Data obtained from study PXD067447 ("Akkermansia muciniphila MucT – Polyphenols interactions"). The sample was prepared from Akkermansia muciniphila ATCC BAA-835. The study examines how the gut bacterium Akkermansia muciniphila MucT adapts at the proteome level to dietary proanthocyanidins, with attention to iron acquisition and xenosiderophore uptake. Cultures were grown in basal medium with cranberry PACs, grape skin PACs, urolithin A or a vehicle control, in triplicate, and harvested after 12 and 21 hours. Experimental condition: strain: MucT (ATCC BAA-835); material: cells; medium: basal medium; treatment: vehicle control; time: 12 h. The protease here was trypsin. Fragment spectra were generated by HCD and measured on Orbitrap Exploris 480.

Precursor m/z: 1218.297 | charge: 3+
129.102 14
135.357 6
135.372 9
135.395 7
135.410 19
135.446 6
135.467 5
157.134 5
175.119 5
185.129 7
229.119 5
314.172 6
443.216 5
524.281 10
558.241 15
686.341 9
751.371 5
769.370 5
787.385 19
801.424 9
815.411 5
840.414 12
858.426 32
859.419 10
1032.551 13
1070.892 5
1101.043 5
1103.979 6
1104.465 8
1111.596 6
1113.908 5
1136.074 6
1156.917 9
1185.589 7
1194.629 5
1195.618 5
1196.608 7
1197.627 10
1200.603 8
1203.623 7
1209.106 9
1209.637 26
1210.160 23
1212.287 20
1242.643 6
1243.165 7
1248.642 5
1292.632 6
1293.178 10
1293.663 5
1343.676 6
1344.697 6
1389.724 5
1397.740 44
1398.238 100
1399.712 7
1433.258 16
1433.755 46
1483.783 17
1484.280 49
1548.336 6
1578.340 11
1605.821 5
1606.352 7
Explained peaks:
175.119	y1+
815.411	y13++
1101.043	y18++
1242.643	y21++
1293.178	y22++
1398.238	y24++
1433.755	y25++
1484.280	y26++
1548.336	y27++
1605.821	y28++
1113.908	y29+++
1156.917	y30+++
185.129	b2+
314.172	b3+
443.216	b4+
558.241	b5+
686.341	b6+
787.385	b7+
858.426	b8+
1389.724	y24-NH3++
769.370	b7-H2O+
840.414	b8-H2O+
1032.551	b20-NH3++
157.134	a2+
1212.287	precursor-H2O+++
229.119	internal EV
Possible peptides:
#1 ALEEDKTAPITLVATQEVNGRQ(deam)EPFITYTFNR: 15%
#2 ALEEDKTAPITLVATQEVNGRQEPFITYTFN(deam)R: 15%
#3 ALEEDKTAPITLVATQEVNGRQEPFITYTFNR as its M+1 isotope: 5%
Measured neutral mass: 3651.869 Da